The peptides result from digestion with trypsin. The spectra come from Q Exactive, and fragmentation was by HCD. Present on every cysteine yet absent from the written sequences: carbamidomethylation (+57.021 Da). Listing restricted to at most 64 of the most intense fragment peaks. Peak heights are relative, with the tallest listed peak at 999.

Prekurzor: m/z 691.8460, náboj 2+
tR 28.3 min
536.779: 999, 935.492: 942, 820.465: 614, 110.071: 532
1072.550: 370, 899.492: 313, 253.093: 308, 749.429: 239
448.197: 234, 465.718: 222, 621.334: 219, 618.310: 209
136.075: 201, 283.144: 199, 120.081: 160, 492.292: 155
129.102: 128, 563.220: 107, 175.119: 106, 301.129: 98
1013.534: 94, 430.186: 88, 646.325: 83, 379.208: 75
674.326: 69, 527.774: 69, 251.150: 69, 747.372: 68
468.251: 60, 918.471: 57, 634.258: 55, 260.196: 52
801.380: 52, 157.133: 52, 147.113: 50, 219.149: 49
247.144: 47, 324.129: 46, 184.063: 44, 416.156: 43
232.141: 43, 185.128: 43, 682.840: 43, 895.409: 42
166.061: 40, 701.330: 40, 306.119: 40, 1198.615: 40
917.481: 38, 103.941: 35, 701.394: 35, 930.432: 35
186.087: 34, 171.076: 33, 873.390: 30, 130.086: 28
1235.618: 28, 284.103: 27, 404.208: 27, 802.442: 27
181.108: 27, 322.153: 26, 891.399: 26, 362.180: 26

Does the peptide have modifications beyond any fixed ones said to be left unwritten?
No, nothing to report.

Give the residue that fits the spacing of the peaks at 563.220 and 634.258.
Observed 71.038, residue mass 71.037, matched to alanine (A).

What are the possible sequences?
FYHDAKEIFGR - near certain, 99%

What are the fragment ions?
110.07,imm. H
120.08,imm. F
136.08,imm. Y
175.12,y1
232.14,y2
253.09,internal-HD
283.14,a2
301.13,internal-YH
324.13,internal-HDA
362.18,y3-NH3
379.21,y3
416.16,internal-YHD
430.19,b3-H2O
448.20,b3
468.25,y8++
492.29,y4
527.77,y9-H2O++
536.78,y9++
563.22,b4
618.31,y10++
621.33,y5
634.26,b5
682.84,precursor-H2O++
749.43,y6
820.47,y7
873.39,b7-H2O
891.40,b7
917.48,y8-H2O
918.47,y8-NH3
935.49,y8
1072.55,y9
1235.62,y10

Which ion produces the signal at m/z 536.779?
The signal at m/z 536.779 corresponds to y9++, namely the last 9 residues (HDAKEIFGR), charge 2+.